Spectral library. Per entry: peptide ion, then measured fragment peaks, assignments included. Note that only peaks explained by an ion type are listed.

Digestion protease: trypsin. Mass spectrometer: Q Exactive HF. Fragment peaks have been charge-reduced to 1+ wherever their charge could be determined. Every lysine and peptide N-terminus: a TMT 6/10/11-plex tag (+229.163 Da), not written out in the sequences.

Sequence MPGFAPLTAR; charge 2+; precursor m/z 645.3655
120.08 8 Imm-F
158.09 5 y1-NH3
175.12 16 y1
230.17 100 whole tag
246.16 3 y2
294.18 3 internal PLT-H2O
302.15 11 internal PGF
312.19 3 internal PLT
330.18 3 y3-NH3
333.22 27 a1
361.21 22 b1
373.19 10 internal PGFA
383.23 4 internal APLT
470.24 3 internal PGFAP
515.28 3 b3
540.31 7 y5-NH3
557.34 6 y5
583.32 2 internal PGFAPL
628.38 3 y6
634.36 3 a4
662.35 11 b4
705.40 2 a5
733.39 13 b5
832.47 4 y8
912.49 2 y9-NH3
929.52 27 y9
Match probability: 0.99